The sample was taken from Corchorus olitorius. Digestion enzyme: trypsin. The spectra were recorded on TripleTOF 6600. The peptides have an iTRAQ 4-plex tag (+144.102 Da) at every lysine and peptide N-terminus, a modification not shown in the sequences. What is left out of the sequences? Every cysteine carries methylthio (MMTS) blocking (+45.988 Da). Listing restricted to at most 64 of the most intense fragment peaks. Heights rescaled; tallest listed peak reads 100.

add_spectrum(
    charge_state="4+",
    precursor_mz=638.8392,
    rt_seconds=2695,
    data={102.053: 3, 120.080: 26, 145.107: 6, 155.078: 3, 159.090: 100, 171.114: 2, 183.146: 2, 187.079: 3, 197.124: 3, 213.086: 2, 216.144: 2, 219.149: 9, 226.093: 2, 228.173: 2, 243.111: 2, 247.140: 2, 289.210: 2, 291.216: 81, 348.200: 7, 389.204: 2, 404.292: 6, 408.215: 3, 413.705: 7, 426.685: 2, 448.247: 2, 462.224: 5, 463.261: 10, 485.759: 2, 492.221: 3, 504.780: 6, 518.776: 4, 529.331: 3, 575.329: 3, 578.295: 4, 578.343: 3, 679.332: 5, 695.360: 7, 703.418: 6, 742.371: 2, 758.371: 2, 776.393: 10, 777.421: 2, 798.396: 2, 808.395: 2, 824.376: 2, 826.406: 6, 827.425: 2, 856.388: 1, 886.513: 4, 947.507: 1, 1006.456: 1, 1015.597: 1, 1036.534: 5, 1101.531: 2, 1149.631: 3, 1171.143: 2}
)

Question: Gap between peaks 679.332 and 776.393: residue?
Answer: Between the peaks lies a gap of 97.061, matching proline (P), for which the residue mass is 97.053.

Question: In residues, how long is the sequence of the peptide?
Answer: The peptide is 22 residues long.

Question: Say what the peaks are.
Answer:
y(1) 291.216
y(3) 463.261
y(4) 578.295
y(5) 679.332
y(6) 776.393
b(1) 216.144
b(6) 695.360
b(7) 826.406
b(7) 2+ 413.705
b(8) 2+ 462.224
b(9) 1036.534
b(9) 2+ 518.776
b(10) 1149.631
y(6)-H2O 758.371
y(9)-NH3 1101.531
b(7)-H2O 808.395
Imm-W 159.090

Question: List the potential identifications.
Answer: AVGHGEMPIIVGEVGWPTDGDK
How sure: 90%
Runners-up: n/a

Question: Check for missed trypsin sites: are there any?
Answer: No, none.

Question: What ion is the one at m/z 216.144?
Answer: Peak at m/z 216.144, assigned b(1): the first residue (A), charge 1+.

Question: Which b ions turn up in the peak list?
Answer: b1, b6, b7, b8, b9 and b10.